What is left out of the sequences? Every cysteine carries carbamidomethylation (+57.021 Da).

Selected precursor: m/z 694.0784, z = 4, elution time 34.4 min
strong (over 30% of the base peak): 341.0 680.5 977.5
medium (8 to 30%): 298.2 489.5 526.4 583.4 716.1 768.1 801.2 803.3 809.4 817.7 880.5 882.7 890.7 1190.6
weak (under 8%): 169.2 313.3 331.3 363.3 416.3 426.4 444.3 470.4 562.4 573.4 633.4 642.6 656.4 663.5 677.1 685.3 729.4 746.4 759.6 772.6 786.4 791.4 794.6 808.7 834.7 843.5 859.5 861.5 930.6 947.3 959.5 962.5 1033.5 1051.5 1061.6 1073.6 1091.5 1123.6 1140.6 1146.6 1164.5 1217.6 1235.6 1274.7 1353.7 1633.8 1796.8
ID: DGTGIETFDDLAGKNVYPAEPGYSTR (prob. 0.99)
Theoretical neutral mass: 2772.2879 Da
Cleavages seen: 16 of 25
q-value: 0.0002
Annotation: 313.3 b4-18; 331.3 b4; 341.0 y6^2; 363.3 y3; 416.3 a5; 444.3 b5; 489.5 y9^2; 526.4 y4; 573.4 b6; 583.4 y5; 656.4 b7-18; 680.5 y6; 768.1 b15^2; 791.4 y7-18; 803.3 b8-18; 809.4 y7; 817.7 b16^2; 880.5 y8; 959.5 y9-18; 977.5 y9; 1033.5 b10-18; 1051.5 b10; 1123.6 y10-17; 1140.6 y10; 1146.6 b11-18; 1164.5 b11; 1217.6 b12-18; 1235.6 b12; 1274.7 b13-18; 1353.7 y12; 1633.8 b16; 1796.8 b17

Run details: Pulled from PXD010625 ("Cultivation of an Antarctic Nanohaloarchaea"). Conditions of this sample: run type: fraction series; organism: Candidatus Nanohaloarchaeum antarcticus with Halorubrum lacusprofundi (enrichment co-culture); material: cells (whole cell protein extract); extract: SDS-PAGE gel slice, in-gel trypsin digest; fraction: gel slice below 52 kDa. Proteins were proteolysed with trypsin. MS used: Orbitrap Fusion Lumos. Fragment masses are of low resolution, good to about 0.5 m/z.